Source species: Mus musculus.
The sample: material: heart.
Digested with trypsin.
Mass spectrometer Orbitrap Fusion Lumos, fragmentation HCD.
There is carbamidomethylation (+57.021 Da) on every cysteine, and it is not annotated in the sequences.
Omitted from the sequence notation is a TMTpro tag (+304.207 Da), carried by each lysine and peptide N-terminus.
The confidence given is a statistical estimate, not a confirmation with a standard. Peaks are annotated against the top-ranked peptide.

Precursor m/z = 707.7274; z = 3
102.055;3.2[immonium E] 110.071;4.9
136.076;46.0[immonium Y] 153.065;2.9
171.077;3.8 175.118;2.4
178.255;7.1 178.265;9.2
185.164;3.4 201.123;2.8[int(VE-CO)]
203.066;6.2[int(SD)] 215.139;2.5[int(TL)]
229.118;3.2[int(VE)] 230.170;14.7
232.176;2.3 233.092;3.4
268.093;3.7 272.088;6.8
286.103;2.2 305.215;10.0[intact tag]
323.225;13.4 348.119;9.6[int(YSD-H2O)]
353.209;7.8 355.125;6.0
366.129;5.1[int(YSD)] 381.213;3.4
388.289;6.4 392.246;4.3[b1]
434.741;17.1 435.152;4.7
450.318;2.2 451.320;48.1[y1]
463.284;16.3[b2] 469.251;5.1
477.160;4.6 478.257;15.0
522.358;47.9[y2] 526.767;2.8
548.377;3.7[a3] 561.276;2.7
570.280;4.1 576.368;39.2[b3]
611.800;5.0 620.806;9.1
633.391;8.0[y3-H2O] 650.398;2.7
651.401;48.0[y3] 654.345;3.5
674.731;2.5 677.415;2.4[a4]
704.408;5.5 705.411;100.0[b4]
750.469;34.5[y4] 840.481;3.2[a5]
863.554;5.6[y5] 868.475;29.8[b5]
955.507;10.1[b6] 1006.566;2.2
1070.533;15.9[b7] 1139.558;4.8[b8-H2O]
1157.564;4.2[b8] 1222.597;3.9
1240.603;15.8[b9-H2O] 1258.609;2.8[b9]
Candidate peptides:
- SAIEYSDSTLVEAK - almost certain
Modifications: only the fixed ones
Formula: C81[13C]14H155N17[15N]4O32
Precursor error: +5.0 ppm
Backbone bonds with an ion: 13 of 13
Source protein: Probable cysteine--tRNA ligase, mitochondrial (Cars2, Q8BYM8)
Protein's organism: Mus musculus
Precursor neutral mass: 2120.160 Da